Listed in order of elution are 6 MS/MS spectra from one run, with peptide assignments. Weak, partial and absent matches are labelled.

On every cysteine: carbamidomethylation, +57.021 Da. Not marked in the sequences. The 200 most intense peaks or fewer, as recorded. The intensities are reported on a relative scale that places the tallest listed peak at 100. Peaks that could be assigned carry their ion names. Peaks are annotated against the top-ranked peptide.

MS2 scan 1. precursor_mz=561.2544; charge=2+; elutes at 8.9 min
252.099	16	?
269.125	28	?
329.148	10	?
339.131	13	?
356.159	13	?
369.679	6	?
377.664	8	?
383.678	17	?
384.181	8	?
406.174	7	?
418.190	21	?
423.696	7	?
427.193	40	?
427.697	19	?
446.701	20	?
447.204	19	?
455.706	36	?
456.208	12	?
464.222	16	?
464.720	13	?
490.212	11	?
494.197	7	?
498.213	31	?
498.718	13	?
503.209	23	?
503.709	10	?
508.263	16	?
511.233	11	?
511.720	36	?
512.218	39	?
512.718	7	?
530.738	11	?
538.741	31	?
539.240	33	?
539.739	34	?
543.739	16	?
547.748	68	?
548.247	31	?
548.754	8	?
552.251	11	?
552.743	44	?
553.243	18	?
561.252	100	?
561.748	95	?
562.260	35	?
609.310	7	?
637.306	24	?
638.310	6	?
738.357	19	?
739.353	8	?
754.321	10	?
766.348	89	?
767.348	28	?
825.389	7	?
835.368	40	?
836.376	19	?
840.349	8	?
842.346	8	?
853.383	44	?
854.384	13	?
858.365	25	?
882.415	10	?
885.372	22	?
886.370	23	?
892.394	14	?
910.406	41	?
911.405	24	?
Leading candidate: none found

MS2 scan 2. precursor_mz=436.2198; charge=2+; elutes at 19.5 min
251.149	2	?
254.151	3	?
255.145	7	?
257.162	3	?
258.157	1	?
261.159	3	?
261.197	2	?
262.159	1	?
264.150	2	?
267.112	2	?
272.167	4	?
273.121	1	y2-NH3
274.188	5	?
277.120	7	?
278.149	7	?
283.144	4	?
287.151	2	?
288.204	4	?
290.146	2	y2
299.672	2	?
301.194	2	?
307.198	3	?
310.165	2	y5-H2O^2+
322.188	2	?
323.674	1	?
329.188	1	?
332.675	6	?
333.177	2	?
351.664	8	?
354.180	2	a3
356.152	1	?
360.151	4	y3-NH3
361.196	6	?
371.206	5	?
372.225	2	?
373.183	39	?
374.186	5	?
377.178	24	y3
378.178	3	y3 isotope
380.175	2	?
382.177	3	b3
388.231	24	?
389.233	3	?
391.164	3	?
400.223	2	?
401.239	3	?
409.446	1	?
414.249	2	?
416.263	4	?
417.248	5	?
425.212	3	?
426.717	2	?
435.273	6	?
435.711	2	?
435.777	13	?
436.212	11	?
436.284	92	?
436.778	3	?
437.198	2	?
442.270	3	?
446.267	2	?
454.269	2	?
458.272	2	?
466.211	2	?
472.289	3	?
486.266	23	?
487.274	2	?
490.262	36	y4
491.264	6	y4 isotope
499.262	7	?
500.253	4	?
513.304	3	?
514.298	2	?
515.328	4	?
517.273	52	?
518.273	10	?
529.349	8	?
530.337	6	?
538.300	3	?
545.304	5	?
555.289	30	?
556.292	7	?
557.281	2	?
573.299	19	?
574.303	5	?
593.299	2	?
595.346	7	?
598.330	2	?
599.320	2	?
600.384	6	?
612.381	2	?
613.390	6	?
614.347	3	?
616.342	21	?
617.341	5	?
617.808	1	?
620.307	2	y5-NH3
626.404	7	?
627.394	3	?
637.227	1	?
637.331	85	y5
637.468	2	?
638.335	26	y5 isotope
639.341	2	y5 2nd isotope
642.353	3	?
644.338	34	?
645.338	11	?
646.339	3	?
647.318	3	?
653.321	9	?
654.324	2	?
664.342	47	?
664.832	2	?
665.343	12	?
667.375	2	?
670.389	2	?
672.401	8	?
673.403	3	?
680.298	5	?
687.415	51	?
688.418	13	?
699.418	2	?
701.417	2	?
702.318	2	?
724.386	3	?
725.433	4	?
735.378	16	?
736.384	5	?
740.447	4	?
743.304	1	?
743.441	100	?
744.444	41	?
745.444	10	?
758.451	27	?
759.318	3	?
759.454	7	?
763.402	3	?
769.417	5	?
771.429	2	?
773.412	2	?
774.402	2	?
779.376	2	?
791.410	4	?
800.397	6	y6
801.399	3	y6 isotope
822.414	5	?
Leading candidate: AYFLSDR
Estimated confidence: 80%

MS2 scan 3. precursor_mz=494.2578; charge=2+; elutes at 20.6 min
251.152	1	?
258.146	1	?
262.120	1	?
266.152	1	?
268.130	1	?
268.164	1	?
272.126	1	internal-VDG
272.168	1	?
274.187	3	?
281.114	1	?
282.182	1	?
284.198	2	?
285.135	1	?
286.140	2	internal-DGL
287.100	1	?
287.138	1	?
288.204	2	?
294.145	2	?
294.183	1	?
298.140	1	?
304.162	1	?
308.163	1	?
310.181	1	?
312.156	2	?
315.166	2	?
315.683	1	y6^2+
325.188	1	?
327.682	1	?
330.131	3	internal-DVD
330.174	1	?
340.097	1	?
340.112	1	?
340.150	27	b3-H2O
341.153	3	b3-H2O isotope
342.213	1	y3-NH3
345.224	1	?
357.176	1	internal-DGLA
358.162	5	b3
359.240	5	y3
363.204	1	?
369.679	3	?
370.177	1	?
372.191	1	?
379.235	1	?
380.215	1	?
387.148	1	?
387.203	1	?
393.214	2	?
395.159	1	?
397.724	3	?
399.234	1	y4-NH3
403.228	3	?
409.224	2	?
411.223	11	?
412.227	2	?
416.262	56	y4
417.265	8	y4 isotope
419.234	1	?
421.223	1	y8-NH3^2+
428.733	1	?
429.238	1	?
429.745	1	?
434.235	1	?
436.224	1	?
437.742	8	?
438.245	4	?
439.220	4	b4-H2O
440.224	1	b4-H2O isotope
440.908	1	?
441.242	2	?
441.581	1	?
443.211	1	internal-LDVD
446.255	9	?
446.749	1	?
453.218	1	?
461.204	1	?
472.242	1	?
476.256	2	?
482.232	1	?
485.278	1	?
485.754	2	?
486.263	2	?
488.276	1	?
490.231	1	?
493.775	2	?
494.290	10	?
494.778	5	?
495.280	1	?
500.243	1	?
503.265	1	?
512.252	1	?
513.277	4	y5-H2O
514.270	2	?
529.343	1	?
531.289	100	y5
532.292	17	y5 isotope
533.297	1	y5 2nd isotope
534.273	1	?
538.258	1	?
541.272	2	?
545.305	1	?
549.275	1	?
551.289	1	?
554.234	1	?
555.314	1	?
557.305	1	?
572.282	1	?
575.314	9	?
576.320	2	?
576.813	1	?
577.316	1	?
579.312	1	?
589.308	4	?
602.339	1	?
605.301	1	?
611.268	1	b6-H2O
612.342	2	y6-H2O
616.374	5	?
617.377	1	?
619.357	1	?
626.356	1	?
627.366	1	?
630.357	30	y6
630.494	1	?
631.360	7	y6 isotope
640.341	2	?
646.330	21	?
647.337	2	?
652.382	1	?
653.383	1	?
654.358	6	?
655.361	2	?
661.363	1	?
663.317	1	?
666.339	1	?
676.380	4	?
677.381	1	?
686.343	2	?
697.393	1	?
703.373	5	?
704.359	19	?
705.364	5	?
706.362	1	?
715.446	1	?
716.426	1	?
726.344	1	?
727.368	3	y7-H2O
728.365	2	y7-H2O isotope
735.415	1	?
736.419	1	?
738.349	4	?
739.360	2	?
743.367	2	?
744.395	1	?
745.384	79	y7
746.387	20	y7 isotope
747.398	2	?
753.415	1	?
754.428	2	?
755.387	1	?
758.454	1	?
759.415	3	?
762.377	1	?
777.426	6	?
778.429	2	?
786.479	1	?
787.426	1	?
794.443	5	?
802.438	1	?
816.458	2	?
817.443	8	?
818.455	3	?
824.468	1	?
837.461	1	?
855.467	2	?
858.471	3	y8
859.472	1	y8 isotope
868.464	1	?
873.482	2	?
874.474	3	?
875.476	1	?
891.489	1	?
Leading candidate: ELDVDGLAR
Estimated confidence: 95%
Molecular formula: C41H70N12O16; Theoretical neutral mass: 986.5033 Da; Order not shown by the fragments: L7-R9

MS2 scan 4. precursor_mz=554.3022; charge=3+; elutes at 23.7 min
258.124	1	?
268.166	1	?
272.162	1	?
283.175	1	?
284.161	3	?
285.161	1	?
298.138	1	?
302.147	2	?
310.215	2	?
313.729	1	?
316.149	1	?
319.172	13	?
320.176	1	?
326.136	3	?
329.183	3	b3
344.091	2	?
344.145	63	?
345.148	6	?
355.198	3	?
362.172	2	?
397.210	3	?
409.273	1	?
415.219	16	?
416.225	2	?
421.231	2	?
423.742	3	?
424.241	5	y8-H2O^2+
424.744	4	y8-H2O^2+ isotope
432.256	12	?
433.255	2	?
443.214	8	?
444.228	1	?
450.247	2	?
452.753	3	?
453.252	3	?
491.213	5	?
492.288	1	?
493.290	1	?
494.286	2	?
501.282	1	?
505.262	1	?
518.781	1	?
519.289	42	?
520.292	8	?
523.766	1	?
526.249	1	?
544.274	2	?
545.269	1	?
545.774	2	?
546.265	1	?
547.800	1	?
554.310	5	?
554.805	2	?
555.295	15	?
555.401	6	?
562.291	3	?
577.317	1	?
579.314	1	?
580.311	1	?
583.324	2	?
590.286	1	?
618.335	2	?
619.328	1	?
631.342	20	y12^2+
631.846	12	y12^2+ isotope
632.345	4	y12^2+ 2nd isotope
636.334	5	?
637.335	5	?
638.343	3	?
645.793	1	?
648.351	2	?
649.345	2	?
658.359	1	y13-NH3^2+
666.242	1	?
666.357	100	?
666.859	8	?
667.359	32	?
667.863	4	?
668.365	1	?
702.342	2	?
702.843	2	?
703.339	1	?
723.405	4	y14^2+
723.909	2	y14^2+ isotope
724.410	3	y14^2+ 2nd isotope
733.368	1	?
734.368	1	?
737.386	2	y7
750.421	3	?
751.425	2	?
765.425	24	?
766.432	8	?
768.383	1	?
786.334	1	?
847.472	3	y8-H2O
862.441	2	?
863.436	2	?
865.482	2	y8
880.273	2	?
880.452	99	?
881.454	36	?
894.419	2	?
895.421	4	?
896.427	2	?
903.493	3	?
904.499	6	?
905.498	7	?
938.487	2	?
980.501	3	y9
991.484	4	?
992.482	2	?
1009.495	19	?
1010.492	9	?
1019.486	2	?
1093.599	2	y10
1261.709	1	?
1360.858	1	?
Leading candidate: TNLAPALDKGADVFTK
Estimated confidence: 85%
Molecular formula: C74H121N19O24; Theoretical neutral mass: 1659.8832 Da; Order not shown by the fragments: T1-N2, P5-A6, G10-K16

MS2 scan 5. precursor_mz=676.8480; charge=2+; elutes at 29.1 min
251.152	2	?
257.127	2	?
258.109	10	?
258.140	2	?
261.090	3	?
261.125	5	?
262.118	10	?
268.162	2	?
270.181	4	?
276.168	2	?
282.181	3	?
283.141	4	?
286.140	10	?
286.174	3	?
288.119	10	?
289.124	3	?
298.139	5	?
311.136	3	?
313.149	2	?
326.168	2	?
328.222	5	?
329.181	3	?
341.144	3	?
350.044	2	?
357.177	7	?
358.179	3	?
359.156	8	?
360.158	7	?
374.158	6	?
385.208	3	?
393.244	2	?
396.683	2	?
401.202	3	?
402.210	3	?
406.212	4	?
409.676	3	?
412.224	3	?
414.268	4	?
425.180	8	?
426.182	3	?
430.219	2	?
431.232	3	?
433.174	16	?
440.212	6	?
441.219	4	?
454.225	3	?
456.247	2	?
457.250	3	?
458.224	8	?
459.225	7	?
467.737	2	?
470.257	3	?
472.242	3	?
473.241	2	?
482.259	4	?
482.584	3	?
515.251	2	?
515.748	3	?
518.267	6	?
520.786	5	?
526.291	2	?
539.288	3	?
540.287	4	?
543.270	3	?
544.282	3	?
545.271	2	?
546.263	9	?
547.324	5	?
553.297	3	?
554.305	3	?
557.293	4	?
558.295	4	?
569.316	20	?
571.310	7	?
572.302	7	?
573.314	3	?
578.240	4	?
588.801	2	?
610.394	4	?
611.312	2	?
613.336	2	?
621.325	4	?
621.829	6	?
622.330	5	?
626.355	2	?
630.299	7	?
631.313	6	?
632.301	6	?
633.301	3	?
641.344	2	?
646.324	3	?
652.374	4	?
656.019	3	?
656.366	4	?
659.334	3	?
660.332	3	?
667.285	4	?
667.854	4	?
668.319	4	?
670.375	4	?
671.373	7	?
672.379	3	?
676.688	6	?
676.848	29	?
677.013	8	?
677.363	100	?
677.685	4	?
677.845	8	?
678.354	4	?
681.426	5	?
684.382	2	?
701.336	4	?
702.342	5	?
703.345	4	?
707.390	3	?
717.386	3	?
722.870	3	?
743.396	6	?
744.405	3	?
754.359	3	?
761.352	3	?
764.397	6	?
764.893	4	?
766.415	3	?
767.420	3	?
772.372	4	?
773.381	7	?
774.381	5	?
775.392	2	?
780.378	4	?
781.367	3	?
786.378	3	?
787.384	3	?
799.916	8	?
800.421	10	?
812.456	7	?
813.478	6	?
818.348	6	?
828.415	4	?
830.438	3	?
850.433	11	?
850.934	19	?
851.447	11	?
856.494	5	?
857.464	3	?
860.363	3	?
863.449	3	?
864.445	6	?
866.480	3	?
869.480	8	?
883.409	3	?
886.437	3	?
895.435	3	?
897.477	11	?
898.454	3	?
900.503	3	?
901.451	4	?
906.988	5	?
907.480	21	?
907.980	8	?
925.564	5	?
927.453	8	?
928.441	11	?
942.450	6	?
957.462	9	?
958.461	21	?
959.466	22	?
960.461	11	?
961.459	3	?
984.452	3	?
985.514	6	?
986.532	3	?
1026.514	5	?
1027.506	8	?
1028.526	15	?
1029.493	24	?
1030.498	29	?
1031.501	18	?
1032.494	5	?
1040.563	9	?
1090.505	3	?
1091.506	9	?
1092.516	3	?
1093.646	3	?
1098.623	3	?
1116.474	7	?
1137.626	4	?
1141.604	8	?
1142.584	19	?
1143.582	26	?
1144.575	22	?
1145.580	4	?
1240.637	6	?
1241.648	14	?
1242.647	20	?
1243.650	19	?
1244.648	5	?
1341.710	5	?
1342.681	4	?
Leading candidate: no reliable match
Several fragments fit a peptide of similar m/z: TLLTADAVVIAGQAASHCVK/3 at m/z 675.70, with b3 328.222, y3 406.212, y4 543.270, y5 630.299, y6 701.336, y7 772.372, y9 957.462

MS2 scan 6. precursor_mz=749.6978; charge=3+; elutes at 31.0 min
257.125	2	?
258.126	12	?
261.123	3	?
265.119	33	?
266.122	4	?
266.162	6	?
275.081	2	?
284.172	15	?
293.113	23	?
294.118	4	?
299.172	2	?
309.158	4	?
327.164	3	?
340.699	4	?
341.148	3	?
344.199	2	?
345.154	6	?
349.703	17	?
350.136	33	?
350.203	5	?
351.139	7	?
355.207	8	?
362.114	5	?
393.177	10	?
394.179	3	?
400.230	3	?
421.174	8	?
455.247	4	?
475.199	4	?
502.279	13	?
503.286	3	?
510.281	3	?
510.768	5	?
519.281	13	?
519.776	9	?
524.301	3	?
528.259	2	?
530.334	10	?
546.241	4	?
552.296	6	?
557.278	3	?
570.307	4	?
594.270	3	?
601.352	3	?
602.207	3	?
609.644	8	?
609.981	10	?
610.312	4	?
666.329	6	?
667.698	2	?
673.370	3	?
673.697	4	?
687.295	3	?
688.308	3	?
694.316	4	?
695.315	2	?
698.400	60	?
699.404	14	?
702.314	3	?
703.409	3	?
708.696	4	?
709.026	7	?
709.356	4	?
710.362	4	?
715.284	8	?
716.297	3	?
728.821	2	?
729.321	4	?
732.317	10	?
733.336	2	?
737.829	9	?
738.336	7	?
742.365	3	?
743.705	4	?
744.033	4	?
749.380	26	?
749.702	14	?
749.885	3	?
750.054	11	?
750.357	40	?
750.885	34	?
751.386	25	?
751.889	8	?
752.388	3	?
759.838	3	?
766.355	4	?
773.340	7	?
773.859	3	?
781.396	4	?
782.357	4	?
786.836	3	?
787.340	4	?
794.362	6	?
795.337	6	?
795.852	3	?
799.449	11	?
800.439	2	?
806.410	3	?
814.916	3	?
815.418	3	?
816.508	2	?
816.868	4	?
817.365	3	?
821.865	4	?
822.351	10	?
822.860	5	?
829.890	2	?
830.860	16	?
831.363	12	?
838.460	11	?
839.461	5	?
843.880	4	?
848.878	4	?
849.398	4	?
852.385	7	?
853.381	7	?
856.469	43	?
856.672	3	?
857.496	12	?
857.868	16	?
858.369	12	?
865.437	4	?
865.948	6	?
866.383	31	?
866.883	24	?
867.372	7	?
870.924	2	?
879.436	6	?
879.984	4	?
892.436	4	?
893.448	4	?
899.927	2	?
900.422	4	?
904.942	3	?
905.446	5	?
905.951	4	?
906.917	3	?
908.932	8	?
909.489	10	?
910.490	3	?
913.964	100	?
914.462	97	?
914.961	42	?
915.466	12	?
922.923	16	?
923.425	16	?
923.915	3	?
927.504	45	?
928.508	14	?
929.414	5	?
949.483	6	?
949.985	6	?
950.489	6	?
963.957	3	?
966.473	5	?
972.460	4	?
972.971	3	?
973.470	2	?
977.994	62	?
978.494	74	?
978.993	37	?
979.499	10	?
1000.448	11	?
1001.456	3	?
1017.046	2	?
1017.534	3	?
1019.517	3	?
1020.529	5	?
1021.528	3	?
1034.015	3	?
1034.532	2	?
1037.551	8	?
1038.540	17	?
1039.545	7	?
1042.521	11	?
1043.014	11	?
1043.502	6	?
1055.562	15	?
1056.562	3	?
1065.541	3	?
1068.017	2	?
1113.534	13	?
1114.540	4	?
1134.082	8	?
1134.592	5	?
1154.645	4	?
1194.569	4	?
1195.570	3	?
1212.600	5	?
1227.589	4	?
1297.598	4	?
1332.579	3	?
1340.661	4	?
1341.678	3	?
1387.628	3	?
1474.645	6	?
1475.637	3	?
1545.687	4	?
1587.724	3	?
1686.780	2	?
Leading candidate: unassigned
Several fragments fit a peptide of similar m/z: WASCNIFSTQDHAAAALVQAGTPVFAHK/4 at m/z 750.37, with b2 258.126, y2 284.172, b3 345.154, y3 355.207, y4 502.279, y6 698.400, b6 732.317, y7 799.449, y8 856.469, y9 927.504, y10 1055.562

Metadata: Derived from Myxococcus xanthus DK 1622. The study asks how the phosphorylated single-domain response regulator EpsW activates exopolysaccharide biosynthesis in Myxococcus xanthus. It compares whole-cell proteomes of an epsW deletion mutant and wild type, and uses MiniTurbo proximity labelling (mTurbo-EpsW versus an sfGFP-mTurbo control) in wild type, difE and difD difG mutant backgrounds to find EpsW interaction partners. The sample: strain: DK1622 background; material: cells. The sample was digested using trypsin. For these measurements the instrument was Orbitrap Exploris 480 and fragmentation was done by HCD.